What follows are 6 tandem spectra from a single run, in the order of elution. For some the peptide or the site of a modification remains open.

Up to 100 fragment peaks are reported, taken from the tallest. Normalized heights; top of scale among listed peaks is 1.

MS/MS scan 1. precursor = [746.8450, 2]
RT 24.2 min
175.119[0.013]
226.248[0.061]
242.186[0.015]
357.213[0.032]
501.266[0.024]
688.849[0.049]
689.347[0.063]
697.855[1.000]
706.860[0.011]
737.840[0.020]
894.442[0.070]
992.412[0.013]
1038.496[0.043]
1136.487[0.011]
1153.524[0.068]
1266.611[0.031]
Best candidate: KLDGSPNTSGPPS[+79.9663]R
How sure: 0.35
Other contenders: KLDGSPNTS[+79.9663]GPPSR, 0.35; KLDGSPNT[+79.9663]SGPPSR, 0.15
The peaks do not settle the modification site.
Marked peaks for the leading candidate:
175.119	y1
242.186	b2
357.213	b3
501.266	b5
697.855	p-H3PO4^2+
737.840	p-H2O^2+
894.442	y9-H3PO4
992.412	y9
1038.496	y11-H3PO4
1153.524	y12-H3PO4
1266.611	y13-H3PO4

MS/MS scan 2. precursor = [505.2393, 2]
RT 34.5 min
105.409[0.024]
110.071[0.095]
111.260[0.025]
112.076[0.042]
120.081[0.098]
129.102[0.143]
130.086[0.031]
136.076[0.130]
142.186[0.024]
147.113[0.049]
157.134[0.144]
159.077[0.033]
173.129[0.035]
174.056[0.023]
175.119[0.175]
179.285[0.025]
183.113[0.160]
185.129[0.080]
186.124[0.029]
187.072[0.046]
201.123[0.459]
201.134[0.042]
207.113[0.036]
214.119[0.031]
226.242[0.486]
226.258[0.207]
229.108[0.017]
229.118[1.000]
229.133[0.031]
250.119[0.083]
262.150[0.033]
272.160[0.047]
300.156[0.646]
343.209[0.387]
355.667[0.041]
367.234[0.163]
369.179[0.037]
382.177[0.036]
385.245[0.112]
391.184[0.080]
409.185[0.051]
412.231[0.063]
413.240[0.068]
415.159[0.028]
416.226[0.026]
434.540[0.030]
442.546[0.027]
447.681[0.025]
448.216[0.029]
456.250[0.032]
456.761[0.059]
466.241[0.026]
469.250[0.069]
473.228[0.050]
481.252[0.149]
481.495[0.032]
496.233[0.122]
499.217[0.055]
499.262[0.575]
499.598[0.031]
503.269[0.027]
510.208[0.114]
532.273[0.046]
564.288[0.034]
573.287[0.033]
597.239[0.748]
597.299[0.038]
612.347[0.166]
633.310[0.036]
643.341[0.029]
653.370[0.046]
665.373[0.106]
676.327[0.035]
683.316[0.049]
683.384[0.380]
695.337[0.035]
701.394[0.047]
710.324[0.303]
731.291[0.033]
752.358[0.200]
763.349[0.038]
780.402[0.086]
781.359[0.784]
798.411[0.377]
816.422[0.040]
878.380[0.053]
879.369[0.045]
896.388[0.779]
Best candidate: IDALSS[+79.9663]PAR
How sure: 0.99
Marked peaks:
157.134	int(AL-CO)
159.077	int(DA-CO)
175.119	y1
185.129	int(AL)
187.072	int(DA)
201.123	a2
229.118	b2
272.160	a3
300.156	b3
343.209	y3
355.667	y6^2+
382.177	y7-H2O^2+
385.245	a4
391.184	y7^2+
412.231	y4-H3PO4
413.240	b4
456.250	p-H3PO4^2+
496.233	p-H2O^2+
499.262	y5-H3PO4
510.208	y4
597.239	y5
612.347	y6-H3PO4
683.384	y7-H3PO4
710.324	y6
763.349	y7-H2O
781.359	y7
798.411	y8-H3PO4
878.380	y8-H2O
879.369	y8-NH3
896.388	y8

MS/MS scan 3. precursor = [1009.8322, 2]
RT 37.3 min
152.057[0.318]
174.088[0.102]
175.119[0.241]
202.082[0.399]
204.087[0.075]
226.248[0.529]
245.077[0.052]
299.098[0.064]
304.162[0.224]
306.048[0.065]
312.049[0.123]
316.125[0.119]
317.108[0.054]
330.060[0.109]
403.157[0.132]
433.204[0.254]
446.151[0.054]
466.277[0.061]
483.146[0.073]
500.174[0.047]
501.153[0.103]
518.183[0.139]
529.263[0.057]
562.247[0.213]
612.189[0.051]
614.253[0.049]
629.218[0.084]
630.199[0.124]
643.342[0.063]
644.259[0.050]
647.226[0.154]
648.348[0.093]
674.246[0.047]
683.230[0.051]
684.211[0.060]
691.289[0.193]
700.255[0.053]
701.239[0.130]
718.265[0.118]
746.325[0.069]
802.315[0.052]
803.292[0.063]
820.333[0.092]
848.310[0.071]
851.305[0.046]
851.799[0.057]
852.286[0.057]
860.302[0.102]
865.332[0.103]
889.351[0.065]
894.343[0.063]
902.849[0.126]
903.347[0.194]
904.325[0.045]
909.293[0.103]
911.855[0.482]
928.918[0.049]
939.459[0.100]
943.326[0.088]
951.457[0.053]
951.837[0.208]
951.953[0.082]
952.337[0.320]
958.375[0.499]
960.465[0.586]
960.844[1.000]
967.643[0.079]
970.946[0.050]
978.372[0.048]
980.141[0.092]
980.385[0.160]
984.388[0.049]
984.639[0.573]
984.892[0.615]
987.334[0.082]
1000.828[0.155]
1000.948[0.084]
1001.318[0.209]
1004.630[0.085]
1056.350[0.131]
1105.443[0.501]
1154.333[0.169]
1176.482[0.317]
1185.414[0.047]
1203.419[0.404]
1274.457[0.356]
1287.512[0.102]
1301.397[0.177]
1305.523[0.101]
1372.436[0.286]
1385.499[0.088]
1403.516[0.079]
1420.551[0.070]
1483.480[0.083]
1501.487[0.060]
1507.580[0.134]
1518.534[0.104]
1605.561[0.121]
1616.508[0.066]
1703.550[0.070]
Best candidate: NSNSDEAFS[+79.9663]S[+79.9663]EEEEER
How sure: 0.99
Marked peaks:
174.088	a2
175.119	y1
202.082	b2
245.077	int(DE)
299.098	b3-NH3
304.162	y2
316.125	b3
317.108	int(NSD)
403.157	b4
433.204	y3
446.151	int(NSDE)
500.174	b5-H2O
501.153	b5-NH3
518.183	b5
562.247	y4
629.218	b6-H2O
630.199	b6-NH3
647.226	b6
691.289	y5
700.255	b7-H2O
701.239	b7-NH3
718.265	b7
802.315	y6-H2O
820.333	y6
848.310	b8-NH3
860.302	y14-H3PO4^2+
865.332	b8
889.351	y7-H3PO4
909.293	y14^2+
960.844	p-H3PO4^2+
987.334	y7
1000.828	p-H2O^2+
1001.318	p-NH3^2+
1056.350	y8-H3PO4
1154.333	y8
1203.419	y9-H3PO4
1274.457	y10-H3PO4
1301.397	y9
1372.436	y10
1483.480	y11-H2O
1501.487	y11
1518.534	y12-H3PO4
1605.561	y13-H3PO4
1616.508	y12
1703.550	y13

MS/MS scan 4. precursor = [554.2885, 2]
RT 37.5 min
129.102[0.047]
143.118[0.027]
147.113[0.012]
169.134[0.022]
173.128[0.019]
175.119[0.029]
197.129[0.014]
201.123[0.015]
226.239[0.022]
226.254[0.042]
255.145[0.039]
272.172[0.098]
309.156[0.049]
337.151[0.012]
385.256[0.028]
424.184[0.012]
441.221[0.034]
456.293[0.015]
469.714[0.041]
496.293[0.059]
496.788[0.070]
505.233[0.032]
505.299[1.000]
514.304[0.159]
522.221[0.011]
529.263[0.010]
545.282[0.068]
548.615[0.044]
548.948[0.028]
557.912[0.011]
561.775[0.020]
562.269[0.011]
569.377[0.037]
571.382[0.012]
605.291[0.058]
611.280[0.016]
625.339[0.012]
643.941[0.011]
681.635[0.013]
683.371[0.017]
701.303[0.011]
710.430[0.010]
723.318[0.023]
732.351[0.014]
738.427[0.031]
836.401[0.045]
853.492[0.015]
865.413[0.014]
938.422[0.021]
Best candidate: RTNS[+79.9663]LALPR
How sure: 0.75
Other contenders: RT[+79.9663]NSLALPR, 0.25
The peaks do not settle the modification site.
Marked peaks for the leading candidate:
175.119	y1
255.145	y2-NH3
272.172	y2
385.256	y3
441.221	b4-H3PO4
456.293	y4
505.299	p-H3PO4^2+
545.282	p-H2O^2+
569.377	y5
625.339	b6-H3PO4
723.318	b6
738.427	b7-H3PO4
836.401	b7
853.492	y8-H3PO4

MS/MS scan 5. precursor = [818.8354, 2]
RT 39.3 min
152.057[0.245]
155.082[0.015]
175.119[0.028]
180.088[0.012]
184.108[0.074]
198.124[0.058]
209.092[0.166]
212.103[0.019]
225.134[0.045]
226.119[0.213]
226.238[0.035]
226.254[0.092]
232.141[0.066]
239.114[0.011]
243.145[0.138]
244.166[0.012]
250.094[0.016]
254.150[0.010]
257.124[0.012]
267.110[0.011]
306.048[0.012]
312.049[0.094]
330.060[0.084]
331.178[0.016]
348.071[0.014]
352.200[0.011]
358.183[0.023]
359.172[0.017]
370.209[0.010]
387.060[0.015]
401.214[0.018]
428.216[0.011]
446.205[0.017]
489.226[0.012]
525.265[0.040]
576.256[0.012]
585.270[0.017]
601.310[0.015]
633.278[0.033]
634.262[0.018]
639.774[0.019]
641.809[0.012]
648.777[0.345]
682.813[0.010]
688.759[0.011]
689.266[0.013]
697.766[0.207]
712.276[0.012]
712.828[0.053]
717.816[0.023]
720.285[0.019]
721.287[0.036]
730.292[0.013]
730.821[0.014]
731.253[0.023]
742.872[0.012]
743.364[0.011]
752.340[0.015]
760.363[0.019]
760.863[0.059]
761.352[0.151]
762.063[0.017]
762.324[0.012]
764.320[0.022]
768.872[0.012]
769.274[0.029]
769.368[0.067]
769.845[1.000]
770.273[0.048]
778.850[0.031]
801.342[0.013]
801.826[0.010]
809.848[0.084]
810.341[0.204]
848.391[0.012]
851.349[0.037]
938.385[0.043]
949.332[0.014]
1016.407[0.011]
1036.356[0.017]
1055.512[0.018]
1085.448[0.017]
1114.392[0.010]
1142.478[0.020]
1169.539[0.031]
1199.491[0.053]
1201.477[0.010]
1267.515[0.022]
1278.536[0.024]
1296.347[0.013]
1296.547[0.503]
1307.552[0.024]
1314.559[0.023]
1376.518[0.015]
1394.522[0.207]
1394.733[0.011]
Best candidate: NKPGGFSSMGSMGS[+79.9663]GR
How sure: 0.95
Other contenders: NKPGGFSSMGS[+79.9663]MGSGR, 0.05
The peaks do not settle the modification site.
Marked peaks for the leading candidate:
155.082	int(PG)
175.119	y1
212.103	int(PGG)
225.134	b2-H2O
226.119	b2-NH3
232.141	y2
243.145	b2
358.183	y4-H3PO4
359.172	int(PGGF)
446.205	int(PGGFS)
489.226	y5-H3PO4
576.256	y6-H3PO4
601.310	b6
633.278	y7-H3PO4
648.777	y14-H3PO4^2+
688.759	y14-H2O^2+
689.266	y14-H2O^2+ 13C
697.766	y14^2+
712.828	y15-H3PO4^2+
731.253	y7
764.320	y8-H3PO4
769.845	p-H3PO4^2+
851.349	y9-H3PO4
938.385	y10-H3PO4
949.332	y9
1036.356	y10
1085.448	y11-H3PO4
1142.478	y12-H3PO4
1199.491	y13-H3PO4
1296.547	y14-H3PO4
1307.552	b14-H3PO4
1376.518	y14-H2O
1394.522	y14

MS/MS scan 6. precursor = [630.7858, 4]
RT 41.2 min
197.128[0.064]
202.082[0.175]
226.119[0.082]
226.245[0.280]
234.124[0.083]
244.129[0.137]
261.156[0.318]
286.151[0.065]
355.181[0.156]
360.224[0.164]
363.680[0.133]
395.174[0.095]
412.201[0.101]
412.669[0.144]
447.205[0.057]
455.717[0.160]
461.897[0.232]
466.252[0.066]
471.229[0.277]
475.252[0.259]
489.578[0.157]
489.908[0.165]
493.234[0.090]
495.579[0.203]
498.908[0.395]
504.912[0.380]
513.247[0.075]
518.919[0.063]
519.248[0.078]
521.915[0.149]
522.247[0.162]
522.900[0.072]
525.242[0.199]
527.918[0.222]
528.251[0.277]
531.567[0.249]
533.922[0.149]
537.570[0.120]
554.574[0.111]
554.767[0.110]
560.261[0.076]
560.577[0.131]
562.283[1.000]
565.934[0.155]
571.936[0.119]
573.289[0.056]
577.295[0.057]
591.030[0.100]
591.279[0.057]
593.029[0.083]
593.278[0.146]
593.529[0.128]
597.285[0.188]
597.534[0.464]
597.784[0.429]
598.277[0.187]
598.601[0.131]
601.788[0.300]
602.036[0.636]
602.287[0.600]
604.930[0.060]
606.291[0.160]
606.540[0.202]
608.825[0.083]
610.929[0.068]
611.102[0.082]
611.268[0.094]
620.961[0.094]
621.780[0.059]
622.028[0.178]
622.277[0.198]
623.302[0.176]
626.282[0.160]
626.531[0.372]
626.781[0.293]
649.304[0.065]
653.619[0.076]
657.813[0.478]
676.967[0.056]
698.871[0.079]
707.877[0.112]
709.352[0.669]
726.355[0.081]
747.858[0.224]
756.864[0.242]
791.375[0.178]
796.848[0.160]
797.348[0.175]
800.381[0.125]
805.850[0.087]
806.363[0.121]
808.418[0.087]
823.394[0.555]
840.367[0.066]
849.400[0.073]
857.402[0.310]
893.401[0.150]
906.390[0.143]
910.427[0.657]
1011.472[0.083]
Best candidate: KDEQRS[+79.9663]PKPVS[+79.9663]PTSNFSDVNK
How sure: 0.99
Marked peaks:
197.128	int(PV)
202.082	int(SN)
226.119	b2-H2O
244.129	b2
261.156	y2
355.181	y6^2+
360.224	y3
363.680	b6-H3PO4^2+
412.201	y7^2+
412.669	b6^2+
447.205	y8-NH3^2+
455.717	y8^2+
475.252	y4
525.242	b8^2+
533.922	y14^3+
537.570	b13^3+
554.767	y10^2+
562.283	y5
606.291	p-H3PO4^4+
606.540	p-H3PO4^4+ 13C
623.302	b10^2+
626.282	p-H2O^4+
626.531	p-NH3^4+
626.781	p-NH3^4+ 13C
653.619	b16^3+
657.813	b11-H3PO4^2+
709.352	y6
726.355	b6-H3PO4
756.864	b13-H3PO4^2+
791.375	y14-H2O^2+
796.848	b13-H2O^2+
797.348	b13-H2O^2+ 13C
800.381	y14^2+
805.850	b13^2+
806.363	y7-NH3
823.394	y7
840.367	b14-H2O^2+
857.402	b15-H3PO4^2+
893.401	y8-NH3
906.390	b15^2+
910.427	y8
1011.472	y9

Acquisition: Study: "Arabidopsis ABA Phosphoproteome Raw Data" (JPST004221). The sample was prepared from Arabidopsis thaliana. Conditions of this sample: strain: Col-0; genotype: wild type; material: shoot; treatment: abscisic acid (ABA); dose: 50 µM; time: 90 min; extract: phosphopeptide enrichment (HAMMOC). The enzyme used for digestion was trypsin. For these measurements the instrument was Q Exactive and fragmentation was done by HCD.